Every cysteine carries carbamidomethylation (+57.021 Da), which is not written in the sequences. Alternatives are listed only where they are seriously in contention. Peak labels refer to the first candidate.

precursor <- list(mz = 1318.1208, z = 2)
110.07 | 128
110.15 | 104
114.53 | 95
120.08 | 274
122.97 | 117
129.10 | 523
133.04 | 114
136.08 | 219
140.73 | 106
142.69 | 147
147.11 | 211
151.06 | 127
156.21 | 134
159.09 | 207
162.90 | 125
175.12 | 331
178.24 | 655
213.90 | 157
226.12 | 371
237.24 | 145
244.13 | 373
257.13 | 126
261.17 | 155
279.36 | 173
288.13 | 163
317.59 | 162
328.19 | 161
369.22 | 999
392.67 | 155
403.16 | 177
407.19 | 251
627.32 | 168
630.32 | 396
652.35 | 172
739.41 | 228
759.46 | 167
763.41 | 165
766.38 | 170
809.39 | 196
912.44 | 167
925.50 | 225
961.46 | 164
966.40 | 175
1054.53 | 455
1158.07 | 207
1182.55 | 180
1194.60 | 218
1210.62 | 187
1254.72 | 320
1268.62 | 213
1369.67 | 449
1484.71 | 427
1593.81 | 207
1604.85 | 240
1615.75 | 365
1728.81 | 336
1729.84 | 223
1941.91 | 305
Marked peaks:
159.09: immonium W
175.12: y1
288.13: b2
369.22: y3
403.16: b3
630.32: b5
739.41: y6
925.50: y7
1054.53: y8
1268.62: y10
1369.67: y11
1484.71: y12
1615.75: y13
1728.81: y14
Best match: WTDKVM[Oxidation]ELMDTVDEWIQEPPR at M+1, probability 90%
PTMs: oxidation on M6 | Monoisotopic mass: 2633.2142 Da | Matched intensity: 36% | Observed mass: 2634.227 Da (M+1 peak) | Residues whose order the peaks leave open: W1-T2, K4-V5, M6-E7, V12-D13, I16-E18

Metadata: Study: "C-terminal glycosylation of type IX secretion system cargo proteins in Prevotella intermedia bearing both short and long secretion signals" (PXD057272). Organism of origin: Prevotella intermedia ATCC 25611 = DSM 20706. Proteins were digested with trypsin. The experiment used Orbitrap Fusion Lumos as its mass spectrometer.